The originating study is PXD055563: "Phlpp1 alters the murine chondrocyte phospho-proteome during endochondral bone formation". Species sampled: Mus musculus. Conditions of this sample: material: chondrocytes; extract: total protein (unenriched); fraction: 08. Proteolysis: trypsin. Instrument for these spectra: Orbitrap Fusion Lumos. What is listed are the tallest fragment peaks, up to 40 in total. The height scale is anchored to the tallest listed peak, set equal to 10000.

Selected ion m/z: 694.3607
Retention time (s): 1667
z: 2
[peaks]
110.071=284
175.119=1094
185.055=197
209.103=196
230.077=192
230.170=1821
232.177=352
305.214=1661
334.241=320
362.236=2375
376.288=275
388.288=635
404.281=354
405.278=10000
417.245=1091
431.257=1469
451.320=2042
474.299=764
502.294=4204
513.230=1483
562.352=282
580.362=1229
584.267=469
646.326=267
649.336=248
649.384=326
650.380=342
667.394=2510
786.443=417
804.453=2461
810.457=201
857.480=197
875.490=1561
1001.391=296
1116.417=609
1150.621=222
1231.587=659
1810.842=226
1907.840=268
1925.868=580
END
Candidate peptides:
  [+304.2071]-GC[+47.9847]AHSEK[+304.2071] (confidence 90%)
Mods: a TMTpro tag on the N-terminus, trioxidation on C2 and a TMTpro tag on K7
Chemical formula: C44[13C]14H96N12[15N]4O20S
Theoretical neutral mass: 1386.7059 Da
Precursor error: +0.7 ppm
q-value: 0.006
Source protein: Urokinase plasminogen activator surface receptor (Plaur, P35456)
Protein's organism: Mus musculus
Stretches of unproven order: none
Peak identities:
667.394 → y_3
804.453 → y_4
362.236 → b_1
451.320 → y_1
305.214 → tag ion
875.490 → y_5
513.230 → b_2
580.362 → y_2
584.267 → b_3
786.443 → y_4-H2O
649.384 → y_3-H2O
334.241 → a_1
110.071 → Imm-H
562.352 → y_2-H2O
857.480 → y_5-H2O